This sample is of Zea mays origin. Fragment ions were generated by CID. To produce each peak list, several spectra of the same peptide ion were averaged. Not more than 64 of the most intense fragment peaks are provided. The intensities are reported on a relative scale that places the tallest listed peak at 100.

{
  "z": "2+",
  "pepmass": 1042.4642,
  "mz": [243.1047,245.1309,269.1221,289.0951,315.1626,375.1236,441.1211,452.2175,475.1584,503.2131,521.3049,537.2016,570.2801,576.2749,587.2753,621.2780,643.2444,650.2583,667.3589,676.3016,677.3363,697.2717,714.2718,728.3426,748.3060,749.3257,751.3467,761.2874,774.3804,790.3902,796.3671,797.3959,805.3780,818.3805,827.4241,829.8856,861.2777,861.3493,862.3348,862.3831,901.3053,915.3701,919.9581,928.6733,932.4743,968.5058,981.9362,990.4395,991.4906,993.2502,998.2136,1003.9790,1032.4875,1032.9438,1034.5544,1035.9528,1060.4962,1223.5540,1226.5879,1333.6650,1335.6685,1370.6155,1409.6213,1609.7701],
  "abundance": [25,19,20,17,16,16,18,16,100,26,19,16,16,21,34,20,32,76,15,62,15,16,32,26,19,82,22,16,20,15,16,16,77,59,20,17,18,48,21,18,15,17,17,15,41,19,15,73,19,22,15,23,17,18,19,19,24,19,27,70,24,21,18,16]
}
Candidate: GAC[Carbamidomethyl]ADPAAFYELAAAC[Carbamidomethyl]SNPK
Confidence: 0.90
Bond coverage: 8 of 19; Order not fixed by the main ion series: G1-C3, A4-D5, P6-A7, E11-L12, A15-K20
What each peak is: 676.3016 y6, 818.3805 y8, 1060.4962 y10, 1223.5540 y11, 1370.6155 y12, 1609.7701 y15, 805.3780 y15²⁺, 289.0951 b3, 475.1584 b5, 643.2444 b7, 714.2718 b8, 861.3493 b9, 796.3671 y15-H2O²⁺